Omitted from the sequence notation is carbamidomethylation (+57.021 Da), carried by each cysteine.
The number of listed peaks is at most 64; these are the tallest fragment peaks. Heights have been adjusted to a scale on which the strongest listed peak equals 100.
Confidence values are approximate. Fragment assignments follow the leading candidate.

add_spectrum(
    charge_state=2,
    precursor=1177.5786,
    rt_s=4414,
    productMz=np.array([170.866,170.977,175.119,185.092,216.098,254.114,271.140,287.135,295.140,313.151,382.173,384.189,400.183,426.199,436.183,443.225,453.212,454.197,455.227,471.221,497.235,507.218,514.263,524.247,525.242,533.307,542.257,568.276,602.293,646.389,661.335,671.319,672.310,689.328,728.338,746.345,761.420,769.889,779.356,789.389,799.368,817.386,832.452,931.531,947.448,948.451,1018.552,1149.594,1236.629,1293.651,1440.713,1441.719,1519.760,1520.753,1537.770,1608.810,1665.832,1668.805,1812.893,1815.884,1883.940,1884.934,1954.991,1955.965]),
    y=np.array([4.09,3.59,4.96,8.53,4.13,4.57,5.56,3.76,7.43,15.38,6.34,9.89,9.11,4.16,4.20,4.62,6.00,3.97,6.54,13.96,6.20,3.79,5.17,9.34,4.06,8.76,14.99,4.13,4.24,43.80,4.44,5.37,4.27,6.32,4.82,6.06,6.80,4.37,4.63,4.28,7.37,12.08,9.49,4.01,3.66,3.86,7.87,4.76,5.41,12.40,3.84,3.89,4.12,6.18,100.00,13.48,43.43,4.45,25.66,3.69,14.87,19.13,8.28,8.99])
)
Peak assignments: 175.119 [y1]; 185.092 [b2]; 216.098 [internal SQ]; 254.114 [b3-H2O]; 271.140 [internal QAA]; 287.135 [internal SQA]; 295.140 [internal PSQ-H2O]; 313.151 [internal PSQ]; 382.173 [b4-H2O]; 384.189 [internal PSQA]; 400.183 [b4]; 443.225 [a5]; 453.212 [b5-H2O]; 454.197 [b5-NH3]; 455.227 [internal PSQAA]; 471.221 [b5]; 514.263 [a6]; 524.247 [b6-H2O]; 533.307 [y5]; 542.257 [b6]; 602.293 [internal PSQAAF]; 646.389 [y6]; 661.335 [a7]; 671.319 [b7-H2O]; 689.328 [b7]; 728.338 [b8-H2O]; 746.345 [b8]; 761.420 [y7]; 789.389 [a9]; 799.368 [b9-H2O]; 817.386 [b9]; 832.452 [y8]; 931.531 [y9]; 1018.552 [y10]; 1149.594 [y11]; 1236.629 [y12]; 1293.651 [y13]; 1440.713 [y14]; 1441.719 [y14 13C]; 1519.760 [y15-H2O]; 1520.753 [y15-NH3]; 1537.770 [y15]; 1608.810 [y16]; 1665.832 [y17]; 1812.893 [y18]; 1883.940 [y19]; 1884.934 [y19 13C]; 1954.991 [y20]
ID: SPSQAAFGAPFGSMSVADLGSLTR
Est. probability: 99%
Competing matches: none close
Elemental formula: C102H160N28O34S
Monoisotopic mass: 2353.1372 Da
Error: +2.3 ppm
Intensity explained: 88%
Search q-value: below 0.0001
Observed mass: 2353.143 Da
Stretches of unproven order: S1-P2, S3-Q4, G20-T23

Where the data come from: Digestion: trypsin. Fragmentation was done with HCD.